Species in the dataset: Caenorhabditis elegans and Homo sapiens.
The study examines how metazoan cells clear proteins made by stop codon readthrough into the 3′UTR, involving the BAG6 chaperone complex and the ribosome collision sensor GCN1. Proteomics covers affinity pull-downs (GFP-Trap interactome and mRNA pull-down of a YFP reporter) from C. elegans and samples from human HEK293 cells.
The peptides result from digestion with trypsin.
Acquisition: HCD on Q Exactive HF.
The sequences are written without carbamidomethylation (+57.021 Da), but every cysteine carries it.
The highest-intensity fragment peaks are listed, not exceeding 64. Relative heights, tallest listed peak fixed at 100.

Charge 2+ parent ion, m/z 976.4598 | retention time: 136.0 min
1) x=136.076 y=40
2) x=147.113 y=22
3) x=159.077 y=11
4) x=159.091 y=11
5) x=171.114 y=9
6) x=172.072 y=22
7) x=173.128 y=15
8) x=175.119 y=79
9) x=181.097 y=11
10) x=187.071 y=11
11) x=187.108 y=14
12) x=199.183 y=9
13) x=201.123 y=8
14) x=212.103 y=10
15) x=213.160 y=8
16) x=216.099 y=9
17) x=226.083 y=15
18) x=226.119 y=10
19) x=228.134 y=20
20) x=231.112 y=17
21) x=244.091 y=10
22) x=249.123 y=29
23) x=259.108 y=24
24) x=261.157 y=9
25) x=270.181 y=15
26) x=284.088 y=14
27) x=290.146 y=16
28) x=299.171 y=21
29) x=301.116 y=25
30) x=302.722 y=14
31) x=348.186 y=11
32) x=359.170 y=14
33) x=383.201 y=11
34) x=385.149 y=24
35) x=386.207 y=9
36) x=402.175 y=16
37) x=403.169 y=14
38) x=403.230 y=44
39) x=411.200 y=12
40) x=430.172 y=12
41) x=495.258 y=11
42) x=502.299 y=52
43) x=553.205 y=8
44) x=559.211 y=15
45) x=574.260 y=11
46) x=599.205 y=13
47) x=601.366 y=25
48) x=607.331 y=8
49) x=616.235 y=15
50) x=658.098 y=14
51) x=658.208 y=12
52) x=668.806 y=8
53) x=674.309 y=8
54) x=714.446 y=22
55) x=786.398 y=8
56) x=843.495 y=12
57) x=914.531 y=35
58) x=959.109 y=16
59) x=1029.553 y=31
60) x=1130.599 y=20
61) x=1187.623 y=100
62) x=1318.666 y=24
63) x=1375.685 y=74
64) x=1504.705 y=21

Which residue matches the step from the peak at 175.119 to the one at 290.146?
Gap: 115.027 | Match: aspartate (D) | Residue mass: 115.027

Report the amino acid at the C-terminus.
Residue: arginine (R).

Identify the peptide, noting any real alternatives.
EFGNEGMGTDAELVVLDR
Probability: 0.99

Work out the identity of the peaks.
159.077 int. GT; 172.072 int. GN; 175.119 y1; 187.071 int. EG; 213.160 int. LV; 216.099 int. NE-CO; 226.083 int. NE-H2O; 244.091 int. NE; 249.123 a2; 259.108 b2-H2O; 290.146 y2; 301.116 int. GNE; 386.207 y3-NH3; 403.230 y3; 430.172 b4-H2O; 502.299 y4; 559.211 b5-H2O; 601.366 y5; 616.235 b6-H2O; 714.446 y6; 843.495 y7; 914.531 y8; 1029.553 y9; 1130.599 y10; 1187.623 y11; 1318.666 y12; 1375.685 y13

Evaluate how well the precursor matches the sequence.
The deviation from the calculated m/z of 976.4569 is +2.9 ppm.

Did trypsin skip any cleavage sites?
It has none.

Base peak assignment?
m/z 1187.623 is identified as y11, representing the last 11 residues (GTDAELVVLDR), charge 1+.